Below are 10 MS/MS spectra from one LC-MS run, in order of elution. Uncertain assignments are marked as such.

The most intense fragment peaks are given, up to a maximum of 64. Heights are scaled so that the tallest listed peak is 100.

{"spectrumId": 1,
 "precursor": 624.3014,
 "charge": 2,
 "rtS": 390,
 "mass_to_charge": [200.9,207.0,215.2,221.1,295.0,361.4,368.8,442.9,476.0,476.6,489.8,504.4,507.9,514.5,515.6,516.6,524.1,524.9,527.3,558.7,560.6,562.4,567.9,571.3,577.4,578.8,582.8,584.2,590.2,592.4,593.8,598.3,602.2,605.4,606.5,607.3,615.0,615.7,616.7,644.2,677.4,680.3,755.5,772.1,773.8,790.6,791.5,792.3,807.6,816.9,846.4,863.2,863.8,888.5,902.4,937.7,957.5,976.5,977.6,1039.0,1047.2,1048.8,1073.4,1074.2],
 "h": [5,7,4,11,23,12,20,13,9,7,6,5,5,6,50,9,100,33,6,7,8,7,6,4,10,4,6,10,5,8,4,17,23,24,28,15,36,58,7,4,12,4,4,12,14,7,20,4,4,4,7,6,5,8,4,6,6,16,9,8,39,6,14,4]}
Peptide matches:
1) TVAGQNSNN[Deamidated]SVR	likely, 75%
2) TVAGQNSN[Deamidated]NSVR	long shot, 25%
Localization is not certain.
Source protein: Vitamin B12-dependent ribonucleotide reductase (CPZ25_002855, A0A4P9C4M6)
Protein's organism: Eubacterium maltosivorans
Neutral mass: 1246.588 Da
Peak annotations under the best match: y3 = 361.4, y10(2+) = 524.1, b6 = 571.3, y5 = 590.2, precursor-H2O(2+) = 615.7, y6 = 677.4, b8-NH3 = 755.5, y7 = 791.5, y7 13C = 792.3, y8-NH3 = 902.4, b10-NH3 = 957.5, y9 = 976.5, y9 13C = 977.6, y10 = 1047.2, b11 = 1073.4, b11 13C = 1074.2

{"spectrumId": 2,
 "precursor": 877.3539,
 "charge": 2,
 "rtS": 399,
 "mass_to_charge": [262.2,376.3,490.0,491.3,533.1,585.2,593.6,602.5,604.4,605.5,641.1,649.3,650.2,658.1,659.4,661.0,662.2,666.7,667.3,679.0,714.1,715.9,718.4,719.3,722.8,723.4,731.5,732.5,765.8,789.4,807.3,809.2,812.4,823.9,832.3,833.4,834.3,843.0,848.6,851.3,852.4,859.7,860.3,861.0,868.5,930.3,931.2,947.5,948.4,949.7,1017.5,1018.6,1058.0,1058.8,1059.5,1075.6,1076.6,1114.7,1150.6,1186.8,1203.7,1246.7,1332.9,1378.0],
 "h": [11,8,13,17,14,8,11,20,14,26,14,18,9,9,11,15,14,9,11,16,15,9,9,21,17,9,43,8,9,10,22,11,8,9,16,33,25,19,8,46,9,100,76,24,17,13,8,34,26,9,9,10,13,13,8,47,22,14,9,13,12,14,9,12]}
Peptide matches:
1) EYEEQQNNN[Deamidated]NNNSR	toss-up, 55%
2) EYEEQQNNNNN[Deamidated]NSR	long shot, 15%
3) EYEEQQNNNN[Deamidated]NNSR	long shot, 10%
Localization is not certain.
Source protein: Asp23/Gls24 family envelope stress response protein (CPZ25_015340, A0A4P9CAY8)
Protein's organism: Eubacterium maltosivorans
Neutral mass: 1752.693 Da
Peak annotations under the best match: y2 = 262.2, y3 = 376.3, b4-H2O = 533.1, y10(2+) = 602.5, y5 = 604.4, y6 = 719.3, y12(2+) = 731.5, b6-H2O = 789.4, b6 = 807.3, y7 = 833.4, precursor-H2O(2+) = 868.5, y8 = 947.5, b8-H2O = 1017.5, y9 = 1075.6, y9 13C = 1076.6, b9 = 1150.6, y10 = 1203.7

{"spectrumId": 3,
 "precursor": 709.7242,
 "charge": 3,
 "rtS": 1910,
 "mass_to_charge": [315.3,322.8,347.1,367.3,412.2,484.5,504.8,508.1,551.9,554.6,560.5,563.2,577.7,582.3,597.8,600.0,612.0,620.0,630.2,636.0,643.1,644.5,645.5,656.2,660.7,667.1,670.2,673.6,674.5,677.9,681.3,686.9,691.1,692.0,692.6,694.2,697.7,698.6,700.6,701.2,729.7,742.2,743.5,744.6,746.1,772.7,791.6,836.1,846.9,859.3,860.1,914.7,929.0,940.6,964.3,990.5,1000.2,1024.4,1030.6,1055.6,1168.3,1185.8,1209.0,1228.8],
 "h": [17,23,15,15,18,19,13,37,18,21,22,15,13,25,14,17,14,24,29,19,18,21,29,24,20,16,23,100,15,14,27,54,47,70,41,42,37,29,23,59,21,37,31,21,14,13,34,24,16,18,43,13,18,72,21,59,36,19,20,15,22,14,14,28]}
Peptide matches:
1) KAAILNSANAAAANTAAKPETK with an M+1 precursor	long shot, 35%
2) KAAILNSAN[Deamidated]AAAANTAAKPETK	long shot, 10%
3) KAAILN[Deamidated]SANAAAANTAAKPETK	long shot, 5%
Neutral mass: 2126.151 Da (M+1 peak)
Peak annotations under the best match: b4-NH3 = 367.3, y6 = 673.6, y6 13C = 674.5, b7-NH3 = 681.3, b15(2+) = 692.0, y20(2+) = 964.3, b21(2+) = 990.5, y10 = 1030.6

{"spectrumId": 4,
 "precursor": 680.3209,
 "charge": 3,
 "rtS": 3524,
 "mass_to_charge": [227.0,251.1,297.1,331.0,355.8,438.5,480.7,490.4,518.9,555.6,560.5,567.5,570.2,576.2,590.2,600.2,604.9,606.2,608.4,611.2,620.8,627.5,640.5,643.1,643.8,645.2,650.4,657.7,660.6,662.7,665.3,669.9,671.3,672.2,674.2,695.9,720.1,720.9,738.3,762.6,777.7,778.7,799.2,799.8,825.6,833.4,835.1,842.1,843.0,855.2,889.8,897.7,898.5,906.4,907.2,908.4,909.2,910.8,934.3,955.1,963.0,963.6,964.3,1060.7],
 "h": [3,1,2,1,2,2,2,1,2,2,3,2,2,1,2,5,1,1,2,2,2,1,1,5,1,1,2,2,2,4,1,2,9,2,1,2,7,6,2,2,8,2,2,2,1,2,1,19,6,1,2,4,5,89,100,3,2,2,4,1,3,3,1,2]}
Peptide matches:
1) LIEEDPTMSFNRNNETK with an M+1 precursor	likely, 70%
2) LIEEDPTMSFNRNN[Deamidated]ETK	long shot, 5%
3) LIEEDPTMSFNRN[Deamidated]NETK	long shot, 5%
Source protein: Elongation factor G (fusA, A0A4P9CBN8)
Protein's organism: Eubacterium maltosivorans
Neutral mass: 2037.941 Da (M+1 peak)
Peak annotations under the best match: b2 = 227.0, y13(3+) = 518.9, b5 = 600.2, y11(2+) = 671.3, y12(2+) = 720.1, y13(2+) = 777.7, y14(2+) = 842.1, y15(2+) = 906.4, y16(2+) = 963.0

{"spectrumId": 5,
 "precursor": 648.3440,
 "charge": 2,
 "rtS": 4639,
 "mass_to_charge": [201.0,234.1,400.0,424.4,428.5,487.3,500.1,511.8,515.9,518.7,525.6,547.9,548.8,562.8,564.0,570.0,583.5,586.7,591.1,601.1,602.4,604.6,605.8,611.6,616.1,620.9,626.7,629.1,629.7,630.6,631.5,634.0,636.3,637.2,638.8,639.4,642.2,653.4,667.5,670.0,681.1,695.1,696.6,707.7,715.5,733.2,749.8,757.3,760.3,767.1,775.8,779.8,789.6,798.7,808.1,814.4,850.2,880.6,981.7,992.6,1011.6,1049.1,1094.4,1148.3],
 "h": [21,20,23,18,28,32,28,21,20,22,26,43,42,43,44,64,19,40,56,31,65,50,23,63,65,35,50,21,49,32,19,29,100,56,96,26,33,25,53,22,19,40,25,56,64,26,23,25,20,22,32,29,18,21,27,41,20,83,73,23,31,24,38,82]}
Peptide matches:
1) AEITTYEQLVK with an M+1 precursor	near certain, 99%
Formula: C58H95N13O20
Calculated monoisotopic mass: 1293.6816 Da
Intensity explained: 20%
Cleavages seen: 5 of 10
Source protein: Ribosome-binding ATPase YchF (ychF, A0A4P9C659)
Protein's organism: Eubacterium maltosivorans
Neutral mass: 1294.673 Da (M+1 peak)
Peak annotations: b2 = 201.0, y4 = 487.3, y9(2+) = 547.9, y5 = 616.1, precursor-H2O(2+) = 638.8, b7 = 808.1, y7 = 880.6, y9 = 1094.4, b10 = 1148.3

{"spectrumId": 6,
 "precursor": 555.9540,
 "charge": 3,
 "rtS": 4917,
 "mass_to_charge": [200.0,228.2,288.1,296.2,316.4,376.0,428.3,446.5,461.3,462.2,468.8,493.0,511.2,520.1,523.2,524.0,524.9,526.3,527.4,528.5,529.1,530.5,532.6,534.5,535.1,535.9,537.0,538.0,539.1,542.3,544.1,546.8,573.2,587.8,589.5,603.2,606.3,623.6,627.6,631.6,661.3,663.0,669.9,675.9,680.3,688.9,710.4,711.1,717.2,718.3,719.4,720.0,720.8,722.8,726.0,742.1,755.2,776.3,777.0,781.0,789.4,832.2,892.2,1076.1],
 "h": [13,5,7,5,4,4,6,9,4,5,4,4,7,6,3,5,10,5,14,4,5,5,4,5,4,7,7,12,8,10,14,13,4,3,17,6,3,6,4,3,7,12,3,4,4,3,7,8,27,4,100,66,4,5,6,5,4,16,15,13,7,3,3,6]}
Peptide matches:
1) NILDEKYTVEGDLR with an M+1 precursor	near certain, 99%
Formula: C72H117N19O26
Calculated monoisotopic mass: 1663.8417 Da
Intensity explained: 30%
Cleavages seen: 6 of 13
Source protein: Small ribosomal subunit protein uS13 (rpsM, A0A4P9C8H4)
Protein's organism: Eubacterium maltosivorans
Neutral mass: 1664.840 Da (M+1 peak)
Peak annotations: a2 = 200.0, b2 = 228.2, y2 = 288.1, y5 = 589.5, y11(2+) = 663.0, y12(2+) = 719.4, y13(2+) = 776.3, y7 = 789.4

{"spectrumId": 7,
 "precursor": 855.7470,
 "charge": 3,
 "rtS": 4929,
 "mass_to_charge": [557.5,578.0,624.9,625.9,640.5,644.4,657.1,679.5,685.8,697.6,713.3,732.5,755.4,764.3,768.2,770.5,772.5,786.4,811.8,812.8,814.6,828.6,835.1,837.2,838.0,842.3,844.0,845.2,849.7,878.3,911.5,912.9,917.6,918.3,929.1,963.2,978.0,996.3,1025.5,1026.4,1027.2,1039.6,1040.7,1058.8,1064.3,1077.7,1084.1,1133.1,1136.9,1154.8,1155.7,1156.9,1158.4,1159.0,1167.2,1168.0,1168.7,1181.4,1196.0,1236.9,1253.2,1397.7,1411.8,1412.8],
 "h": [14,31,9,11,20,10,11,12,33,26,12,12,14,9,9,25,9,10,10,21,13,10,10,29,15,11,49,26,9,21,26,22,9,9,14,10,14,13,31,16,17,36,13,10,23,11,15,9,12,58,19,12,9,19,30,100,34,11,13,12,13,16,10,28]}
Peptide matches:
1) AGERPEAAEKNGTVEFFSSPIDGR with an M+1 precursor	toss-up, 50%
2) AGERPEAAEKN[Deamidated]GTVEFFSSPIDGR	long shot, 35%
Either deamidation, or the instrument picked a heavier isotope.
Source protein: PTS glucose transporter subunit IIA (CPZ25_020425, A0A4P9CF28)
Protein's organism: Eubacterium maltosivorans
Neutral mass: 2564.219 Da (M+1 peak)
Peak annotations under the best match: y5 = 557.5, b6 = 640.5, y6 = 644.4, b15(2+) = 770.5, b16(2+) = 844.0, precursor-H2O(3+) = 849.7, y8 = 878.3, b9 = 911.5, b17(2+) = 917.6, y18(2+) = 963.2, y9 = 1025.5, y9 13C = 1026.4, b10 = 1039.6, b10 13C = 1040.7, y10 = 1154.8, y10 13C = 1155.7, b22(2+) = 1167.2, b23(2+) = 1196.0, y13 = 1411.8

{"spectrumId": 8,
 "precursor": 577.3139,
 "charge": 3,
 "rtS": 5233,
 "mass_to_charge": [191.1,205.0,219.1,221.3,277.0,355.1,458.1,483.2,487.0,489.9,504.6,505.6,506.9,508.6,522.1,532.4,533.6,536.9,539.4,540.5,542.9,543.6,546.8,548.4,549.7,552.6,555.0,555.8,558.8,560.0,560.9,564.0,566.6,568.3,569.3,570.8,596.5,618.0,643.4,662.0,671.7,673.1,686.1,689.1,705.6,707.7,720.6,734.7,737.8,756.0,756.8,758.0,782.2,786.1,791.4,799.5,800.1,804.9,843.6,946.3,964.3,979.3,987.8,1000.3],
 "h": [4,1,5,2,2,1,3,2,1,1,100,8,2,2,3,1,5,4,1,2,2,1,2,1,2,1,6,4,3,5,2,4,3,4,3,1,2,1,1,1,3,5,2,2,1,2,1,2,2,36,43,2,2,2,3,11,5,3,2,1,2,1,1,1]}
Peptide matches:
1) MSPEELQAIKDKLAR with an M+1 precursor	very likely, 90%
2) MSPEELQ[Deamidated]AIKDKLAR	long shot, 10%
Either deamidation, or the instrument picked a heavier isotope.
Formula: C74H129N21O24S
Calculated monoisotopic mass: 1727.9240 Da
Intensity explained: 48%
Cleavages seen: 4 of 14
Source protein: Aspartyl beta-hydroxylase (CPZ25_014835, A0A4P9CAE0)
Protein's organism: Eubacterium maltosivorans
Neutral mass: 1728.920 Da (M+1 peak)
Peak annotations under the best match: a2 = 191.1, b2 = 219.1, y13(3+) = 504.6, y9(2+) = 522.1, y13(2+) = 756.0, y14(2+) = 799.5, y7 = 843.6

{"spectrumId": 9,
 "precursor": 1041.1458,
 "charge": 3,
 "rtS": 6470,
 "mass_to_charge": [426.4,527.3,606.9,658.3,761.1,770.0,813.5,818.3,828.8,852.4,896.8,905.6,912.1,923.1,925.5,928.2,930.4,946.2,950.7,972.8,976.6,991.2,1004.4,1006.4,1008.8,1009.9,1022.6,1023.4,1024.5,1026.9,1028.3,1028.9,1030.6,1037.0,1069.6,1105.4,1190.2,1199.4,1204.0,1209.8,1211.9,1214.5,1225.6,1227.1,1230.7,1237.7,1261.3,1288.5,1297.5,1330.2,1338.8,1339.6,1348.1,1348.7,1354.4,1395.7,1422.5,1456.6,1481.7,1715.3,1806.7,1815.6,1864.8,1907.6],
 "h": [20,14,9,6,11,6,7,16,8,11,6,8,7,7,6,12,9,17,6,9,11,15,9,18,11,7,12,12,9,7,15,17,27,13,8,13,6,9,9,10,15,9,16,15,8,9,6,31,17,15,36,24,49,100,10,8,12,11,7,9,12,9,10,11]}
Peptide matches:
1) NASANHEVSIVGWDDTYGVENFSTTPPGR with an M+1 precursor	toss-up, 50%
2) N[Deamidated]ASANHEVSIVGWDDTYGVENFSTTPPGR	long shot, 20%
3) NASAN[Deamidated]HEVSIVGWDDTYGVENFSTTPPGR	long shot, 20%
Either deamidation, or the instrument picked a heavier isotope.
Source protein: Peptidase C1A papain C-terminal domain-containing protein (CPZ25_008075, A0A4P9C765)
Protein's organism: Eubacterium maltosivorans
Neutral mass: 3120.416 Da (M+1 peak)
Peak annotations under the best match: y4 = 426.4, y5 = 527.3, b17(2+) = 930.4, y9 = 976.6, b10-NH3 = 1006.4, b19(2+) = 1008.8, b10 = 1023.4, b10 13C = 1024.5, y10 = 1105.4, y22-H2O(2+) = 1190.2, y22(2+) = 1199.4, b22(2+) = 1204.0, b24-H2O(2+) = 1288.5, b24(2+) = 1297.5, b25(2+) = 1348.1

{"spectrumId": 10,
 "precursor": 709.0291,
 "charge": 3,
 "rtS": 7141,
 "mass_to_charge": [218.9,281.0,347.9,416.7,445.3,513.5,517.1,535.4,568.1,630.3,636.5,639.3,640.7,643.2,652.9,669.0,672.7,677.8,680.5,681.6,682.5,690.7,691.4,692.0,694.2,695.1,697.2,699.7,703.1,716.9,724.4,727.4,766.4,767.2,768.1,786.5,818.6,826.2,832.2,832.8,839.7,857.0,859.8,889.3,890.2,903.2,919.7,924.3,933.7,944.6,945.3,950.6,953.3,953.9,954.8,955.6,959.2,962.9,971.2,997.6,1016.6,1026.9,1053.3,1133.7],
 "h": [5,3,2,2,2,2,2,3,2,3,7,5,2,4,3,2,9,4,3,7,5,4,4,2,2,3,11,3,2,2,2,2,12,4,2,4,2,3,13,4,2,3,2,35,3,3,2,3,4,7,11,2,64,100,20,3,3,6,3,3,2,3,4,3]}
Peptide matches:
1) SMENMVEVASDLGYLKIPK with an M+1 precursor	very likely, 85%
2) SMEN[Deamidated]MVEVASDLGYLKIPK	long shot, 5%
Either deamidation, or the instrument picked a heavier isotope.
Formula: C93H154N22O30S2
Calculated monoisotopic mass: 2123.0643 Da
Intensity explained: 39%
Cleavages seen: 6 of 18
Source protein: Ribonuclease J (rnj, A0A4V1GLY9)
Protein's organism: Eubacterium maltosivorans
Neutral mass: 2124.065 Da (M+1 peak)
Peak annotations under the best match: y14(2+) = 766.4, y7 = 818.6, y15(2+) = 832.2, y16(2+) = 889.3, y17-NH3(2+) = 945.3, y17(2+) = 953.9, y10 = 1133.7

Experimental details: Sample organism: Eubacterium maltosivorans. Experimental condition: material: cells; time: late exponential phase. The protease here was trypsin. Precursors were fragmented using CID; instrument: LTQ Orbitrap. Fragment masses are of low resolution, good to about 0.5 m/z.